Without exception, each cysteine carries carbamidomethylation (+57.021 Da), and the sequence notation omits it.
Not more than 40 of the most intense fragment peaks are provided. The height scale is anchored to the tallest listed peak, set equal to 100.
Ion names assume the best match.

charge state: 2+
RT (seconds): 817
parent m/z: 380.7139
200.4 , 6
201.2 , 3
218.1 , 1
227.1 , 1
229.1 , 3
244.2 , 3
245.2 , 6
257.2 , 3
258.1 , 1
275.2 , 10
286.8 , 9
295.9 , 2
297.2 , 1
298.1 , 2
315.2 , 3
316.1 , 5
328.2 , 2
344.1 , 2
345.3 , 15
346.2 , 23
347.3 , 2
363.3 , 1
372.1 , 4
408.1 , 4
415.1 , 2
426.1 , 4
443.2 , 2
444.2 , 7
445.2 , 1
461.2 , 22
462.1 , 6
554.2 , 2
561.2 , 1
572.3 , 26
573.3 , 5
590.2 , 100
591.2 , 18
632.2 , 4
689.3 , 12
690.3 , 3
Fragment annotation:
275.2	y2 +KK
346.2	y3 +A
461.2	y4 +D
590.2	y5 +E
689.3	y6 +V
345.3	y6 2+
415.1	b4
257.2	y2-H2O
444.2	y4-NH3
572.3	y5-H2O
286.8	y5-H2O 2+
445.2	y4-NH3 isotope
462.1	y4 isotope
591.2	y5 isotope
690.3	y6 isotope
Candidate sequences: {"AVEDAKK": "99%"}
Mods: none
Calculated monoisotopic mass: 759.4127 Da
Precursor error: +0.8 ppm
Share of listed intensity explained: 78%
Backbone bonds with an ion: 5 of 6
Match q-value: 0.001
From protein: Small ribosomal subunit protein uS5 (rpsE, P21467)
Position in protein: 63-69
Organism: Bacillus subtilis
Observed mass: 759.413 Da
Order not fixed by the main ion series: none

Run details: The sample was obtained from Bacillus subtilis subsp. subtilis NCIB 3610 = ATCC 6051 = DSM 10. Recorded for this sample: strain: NCIB 3610; material: pellicle biofilm cells; time: 28 h. The proteins were cleaved with trypsin. Precursors were fragmented using HCD. MS2 resolution: low (0.5 m/z tolerance).